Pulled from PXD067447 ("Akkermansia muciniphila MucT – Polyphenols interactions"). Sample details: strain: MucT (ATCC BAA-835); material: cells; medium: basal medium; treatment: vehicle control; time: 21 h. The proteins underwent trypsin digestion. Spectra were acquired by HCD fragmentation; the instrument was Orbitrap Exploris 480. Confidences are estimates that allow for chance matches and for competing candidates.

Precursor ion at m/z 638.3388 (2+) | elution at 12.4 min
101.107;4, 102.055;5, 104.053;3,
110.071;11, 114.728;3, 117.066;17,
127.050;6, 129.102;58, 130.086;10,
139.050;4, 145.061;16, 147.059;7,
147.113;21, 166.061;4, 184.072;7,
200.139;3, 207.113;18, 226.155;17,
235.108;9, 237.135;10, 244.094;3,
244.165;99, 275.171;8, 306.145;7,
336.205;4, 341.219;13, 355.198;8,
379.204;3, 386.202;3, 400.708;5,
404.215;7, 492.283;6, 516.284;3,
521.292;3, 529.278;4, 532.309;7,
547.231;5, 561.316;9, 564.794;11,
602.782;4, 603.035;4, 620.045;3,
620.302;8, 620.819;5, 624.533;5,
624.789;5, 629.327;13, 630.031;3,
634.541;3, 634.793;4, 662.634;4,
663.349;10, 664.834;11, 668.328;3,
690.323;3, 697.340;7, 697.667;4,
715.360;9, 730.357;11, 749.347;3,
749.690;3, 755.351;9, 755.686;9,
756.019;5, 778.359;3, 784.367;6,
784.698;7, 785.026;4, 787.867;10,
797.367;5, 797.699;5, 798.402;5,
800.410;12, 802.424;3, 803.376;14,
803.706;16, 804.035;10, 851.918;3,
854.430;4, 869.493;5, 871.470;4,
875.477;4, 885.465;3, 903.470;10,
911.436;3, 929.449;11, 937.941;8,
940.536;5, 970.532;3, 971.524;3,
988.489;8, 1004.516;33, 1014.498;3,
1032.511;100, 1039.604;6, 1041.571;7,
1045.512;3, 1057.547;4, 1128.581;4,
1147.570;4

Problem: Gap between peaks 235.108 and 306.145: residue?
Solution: Between the peaks lies a gap of 71.037, matching alanine (A), for which the residue mass is 71.037.

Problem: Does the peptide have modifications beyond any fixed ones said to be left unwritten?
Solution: None to report.

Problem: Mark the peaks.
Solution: 1032.511 is b_10, 244.165 is y_2, 129.102 is y_1-H2O, 1004.516 is a_10, 147.113 is y_1, 207.113 is a_2, 226.155 is y_2-H2O, 629.327 is prec-H2O++, 903.470 is b_9, 130.086 is y_1-NH3, 715.360 is y_7, 561.316 is b_5, 235.108 is b_2, 355.198 is y_3-H2O, 1041.571 is y_10, 306.145 is b_3, 102.055 is E immonium, 875.477 is a_9, 854.430 is y_8-NH3, 101.107 is K immonium, 871.470 is y_8, 521.292 is y_10++, 1014.498 is b_10-H2O, 885.465 is b_9-H2O, 802.424 is b_8, 970.532 is y_9

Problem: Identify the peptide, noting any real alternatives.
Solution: SFAVRPSGTEPK
P(correct): 0.99

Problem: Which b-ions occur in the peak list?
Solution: b2, b3, b5, b8, b9 and b10.

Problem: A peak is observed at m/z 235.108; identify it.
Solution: Peak at m/z 235.108, assigned b_2: the first 2 residues (SF), charge 1+.